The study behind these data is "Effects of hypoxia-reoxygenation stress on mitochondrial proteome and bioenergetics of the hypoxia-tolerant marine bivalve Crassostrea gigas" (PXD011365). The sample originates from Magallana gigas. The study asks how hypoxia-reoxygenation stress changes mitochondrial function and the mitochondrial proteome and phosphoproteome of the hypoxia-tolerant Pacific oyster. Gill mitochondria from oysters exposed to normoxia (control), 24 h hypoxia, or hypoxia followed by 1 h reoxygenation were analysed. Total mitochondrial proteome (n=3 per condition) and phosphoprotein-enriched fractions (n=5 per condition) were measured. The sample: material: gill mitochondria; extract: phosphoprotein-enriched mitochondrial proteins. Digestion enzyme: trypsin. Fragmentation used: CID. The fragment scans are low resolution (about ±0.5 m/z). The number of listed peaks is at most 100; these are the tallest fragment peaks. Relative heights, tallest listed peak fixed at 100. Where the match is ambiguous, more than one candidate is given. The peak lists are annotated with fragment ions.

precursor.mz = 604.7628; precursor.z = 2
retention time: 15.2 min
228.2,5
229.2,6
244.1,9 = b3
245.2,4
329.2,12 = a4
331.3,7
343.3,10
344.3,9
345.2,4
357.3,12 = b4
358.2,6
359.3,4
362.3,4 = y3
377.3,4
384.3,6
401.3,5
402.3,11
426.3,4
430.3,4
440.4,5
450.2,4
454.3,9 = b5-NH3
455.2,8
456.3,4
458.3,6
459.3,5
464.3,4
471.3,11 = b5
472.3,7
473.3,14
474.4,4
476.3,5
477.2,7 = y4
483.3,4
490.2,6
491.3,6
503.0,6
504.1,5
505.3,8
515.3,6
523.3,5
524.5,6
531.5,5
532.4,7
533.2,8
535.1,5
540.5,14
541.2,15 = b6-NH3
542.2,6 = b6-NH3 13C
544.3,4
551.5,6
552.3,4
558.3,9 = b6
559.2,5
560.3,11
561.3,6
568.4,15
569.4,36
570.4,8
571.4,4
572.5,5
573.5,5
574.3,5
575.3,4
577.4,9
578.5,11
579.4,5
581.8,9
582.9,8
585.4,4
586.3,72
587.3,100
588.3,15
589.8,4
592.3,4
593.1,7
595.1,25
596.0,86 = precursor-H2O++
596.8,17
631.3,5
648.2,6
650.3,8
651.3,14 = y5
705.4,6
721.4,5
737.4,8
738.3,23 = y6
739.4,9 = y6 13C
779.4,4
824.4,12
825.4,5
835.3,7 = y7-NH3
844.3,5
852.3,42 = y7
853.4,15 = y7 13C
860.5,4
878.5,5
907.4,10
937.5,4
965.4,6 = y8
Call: GADINSC[Propionamide]DTNK
Est. probability: 90%
Elemental formula: C46H77N15O21S
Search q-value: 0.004
Residues the ladder does not order: G1-D3, T9-K11